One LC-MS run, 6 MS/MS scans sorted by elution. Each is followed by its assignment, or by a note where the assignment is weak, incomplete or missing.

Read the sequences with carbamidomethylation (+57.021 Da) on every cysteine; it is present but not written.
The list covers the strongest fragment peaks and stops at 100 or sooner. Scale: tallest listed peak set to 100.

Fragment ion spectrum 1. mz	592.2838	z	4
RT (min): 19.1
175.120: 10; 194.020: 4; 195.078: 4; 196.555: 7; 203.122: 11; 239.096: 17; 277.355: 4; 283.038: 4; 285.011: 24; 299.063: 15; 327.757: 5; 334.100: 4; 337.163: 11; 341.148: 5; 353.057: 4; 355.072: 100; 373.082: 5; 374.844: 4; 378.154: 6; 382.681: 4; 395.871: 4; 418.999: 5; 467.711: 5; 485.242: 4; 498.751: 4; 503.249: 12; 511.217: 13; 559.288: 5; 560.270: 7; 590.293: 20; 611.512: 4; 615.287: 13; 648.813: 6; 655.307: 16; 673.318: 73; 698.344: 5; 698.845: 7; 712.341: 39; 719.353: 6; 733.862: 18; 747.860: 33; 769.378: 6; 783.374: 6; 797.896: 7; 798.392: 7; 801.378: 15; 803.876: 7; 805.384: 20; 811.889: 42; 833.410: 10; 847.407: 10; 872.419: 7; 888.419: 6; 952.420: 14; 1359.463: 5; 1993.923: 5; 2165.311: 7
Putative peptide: GGRGETGPAGRP[Oxidation]GEAGAAGAP[Oxidation]GP[Oxidation]GGEK [doubtful] / GGRGETGP[Oxidation]AGRPGEAGAAGAP[Oxidation]GP[Oxidation]GGEK [doubtful]
The peaks do not settle the modification site.
Interpreted peaks for the leading candidate: 337.163 y7++ | 341.148 int(P[Oxidation]GP[Oxidation]G) | 485.242 y5-H2O | 498.751 b11++ | 503.249 y5 | 560.270 y6 | 615.287 b7 | 655.307 y7-H2O | 673.318 y7 | 712.341 b8 | 747.860 b17++ | 783.374 b9 | 801.378 y9 | 811.889 b19++ | 847.407 b20++ | 872.419 y10

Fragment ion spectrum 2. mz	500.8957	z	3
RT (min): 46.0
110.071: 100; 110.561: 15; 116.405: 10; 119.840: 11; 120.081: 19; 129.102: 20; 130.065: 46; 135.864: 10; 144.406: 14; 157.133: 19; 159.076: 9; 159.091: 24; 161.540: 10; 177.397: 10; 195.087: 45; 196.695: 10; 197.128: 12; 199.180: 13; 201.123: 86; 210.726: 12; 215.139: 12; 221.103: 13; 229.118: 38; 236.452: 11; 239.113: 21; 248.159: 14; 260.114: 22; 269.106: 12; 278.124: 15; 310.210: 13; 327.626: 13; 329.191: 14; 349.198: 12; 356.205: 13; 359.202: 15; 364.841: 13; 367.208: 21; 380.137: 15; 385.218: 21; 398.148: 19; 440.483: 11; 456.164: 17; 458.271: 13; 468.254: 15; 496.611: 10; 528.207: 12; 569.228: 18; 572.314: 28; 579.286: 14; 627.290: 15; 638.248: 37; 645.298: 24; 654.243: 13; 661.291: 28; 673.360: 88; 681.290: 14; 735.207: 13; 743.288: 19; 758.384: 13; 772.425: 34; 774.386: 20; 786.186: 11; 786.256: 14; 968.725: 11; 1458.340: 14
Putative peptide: HGM[Oxidation]WGSALEMHTK [confident]
Elemental formula: C64H97N19O19S2
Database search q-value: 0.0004
Interpreted peaks: 110.071 immonium H | 129.102 y1-H2O | 159.091 immonium W | 195.087 b2 | 248.159 y2 | 278.124 b3-CH4SO | 327.626 b6-H2O++ | 367.208 y3-H2O | 380.137 int(EMH-H2O) | 385.218 y3 | 398.148 int(EMH) | 528.207 b4 | 627.290 y5-H2O | 645.298 y5 | 654.243 b6-H2O | 743.288 b7 | 758.384 y6

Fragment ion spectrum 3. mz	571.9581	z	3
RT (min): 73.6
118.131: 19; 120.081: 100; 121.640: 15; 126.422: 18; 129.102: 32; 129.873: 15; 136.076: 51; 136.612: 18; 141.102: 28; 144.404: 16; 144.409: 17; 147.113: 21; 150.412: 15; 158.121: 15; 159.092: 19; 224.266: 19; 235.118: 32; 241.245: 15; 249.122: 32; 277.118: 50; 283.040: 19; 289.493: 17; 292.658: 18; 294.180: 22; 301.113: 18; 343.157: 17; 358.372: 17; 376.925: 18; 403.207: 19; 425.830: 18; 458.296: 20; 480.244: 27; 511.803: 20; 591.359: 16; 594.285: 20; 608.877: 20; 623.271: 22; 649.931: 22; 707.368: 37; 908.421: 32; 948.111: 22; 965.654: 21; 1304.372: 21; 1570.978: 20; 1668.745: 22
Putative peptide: PAPHFEGTAVINGEFK [fairly confident]
Elemental formula: C79H116N20O23
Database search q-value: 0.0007
Interpreted peaks: 120.081 immonium F | 129.102 y1-H2O | 141.102 a2 | 147.113 y1 | 294.180 y2 | 301.113 int(NGE) | 403.207 b4 | 480.244 y4 | 594.285 y5 | 707.368 y6 | 908.421 b9

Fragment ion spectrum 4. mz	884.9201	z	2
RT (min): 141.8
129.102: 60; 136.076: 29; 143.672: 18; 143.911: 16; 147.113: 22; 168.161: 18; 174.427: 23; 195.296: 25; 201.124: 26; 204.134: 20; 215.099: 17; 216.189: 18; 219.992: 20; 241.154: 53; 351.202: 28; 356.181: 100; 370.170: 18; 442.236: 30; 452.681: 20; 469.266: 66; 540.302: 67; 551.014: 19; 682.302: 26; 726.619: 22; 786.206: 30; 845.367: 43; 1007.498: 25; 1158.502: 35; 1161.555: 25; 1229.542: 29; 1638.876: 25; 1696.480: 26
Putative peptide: [Formyl]-LVDLAAGQQYSEDFGK [fairly confident]
Elemental formula: C78H117N19O28
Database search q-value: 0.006
Interpreted peaks: 129.102 y1-H2O | 136.076 immonium Y | 147.113 y1 | 204.134 y2 | 241.154 b2 | 351.202 y3 | 356.181 b3 | 469.266 b4 | 540.302 b5 | 682.302 y6 | 845.367 y7 | 1158.502 y10 | 1229.542 y11

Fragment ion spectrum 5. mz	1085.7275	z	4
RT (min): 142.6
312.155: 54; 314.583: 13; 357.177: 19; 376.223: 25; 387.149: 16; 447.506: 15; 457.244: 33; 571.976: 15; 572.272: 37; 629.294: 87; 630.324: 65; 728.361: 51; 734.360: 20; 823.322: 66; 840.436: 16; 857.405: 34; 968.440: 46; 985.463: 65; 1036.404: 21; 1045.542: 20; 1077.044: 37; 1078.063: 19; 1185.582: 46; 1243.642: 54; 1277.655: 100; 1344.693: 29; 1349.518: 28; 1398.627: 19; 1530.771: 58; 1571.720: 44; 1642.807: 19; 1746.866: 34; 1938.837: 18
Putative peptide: DYGSRDEPDGEQDNSDNNTIFVQGLGEEATVQEVGDYFK with an M+2 precursor [leaning]
Interpreted peaks: 357.177 int(VQE) | 387.149 int(GEEA) | 457.244 y3 | 572.272 y4 | 629.294 y5 | 728.361 y6 | 823.322 b7 | 857.405 y7 | 968.440 y8-NH3 | 985.463 y8 | 1185.582 y10 | 1349.518 b12 | 1571.720 y14

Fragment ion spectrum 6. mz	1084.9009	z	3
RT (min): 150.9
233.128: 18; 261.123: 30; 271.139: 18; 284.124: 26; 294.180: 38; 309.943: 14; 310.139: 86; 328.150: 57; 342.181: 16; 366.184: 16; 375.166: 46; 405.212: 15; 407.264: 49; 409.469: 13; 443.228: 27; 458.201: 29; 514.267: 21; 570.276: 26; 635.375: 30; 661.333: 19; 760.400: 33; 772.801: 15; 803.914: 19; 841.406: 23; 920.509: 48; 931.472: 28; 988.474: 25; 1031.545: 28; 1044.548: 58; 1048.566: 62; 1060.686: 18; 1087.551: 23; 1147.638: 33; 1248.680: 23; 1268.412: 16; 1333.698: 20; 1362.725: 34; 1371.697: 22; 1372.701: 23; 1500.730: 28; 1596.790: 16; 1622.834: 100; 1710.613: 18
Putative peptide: QDTERYILTNLNIASELLRDMTLGANMR with an M+1 precursor [tentative]
Interpreted peaks: 661.333 y6 | 760.400 y13++ | 803.914 y14++ | 931.472 b16++ | 1044.548 b18++ | 1372.701 y12-H2O

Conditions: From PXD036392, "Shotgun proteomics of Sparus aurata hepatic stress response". The sample material stems from Sparus aurata. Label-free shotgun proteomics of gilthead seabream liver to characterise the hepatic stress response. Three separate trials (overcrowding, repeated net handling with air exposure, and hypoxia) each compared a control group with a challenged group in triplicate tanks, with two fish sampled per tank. The sample: material: liver; trial: overcrowding; time: 54 days. The proteins had been digested by trypsin. Instrument = Q Exactive.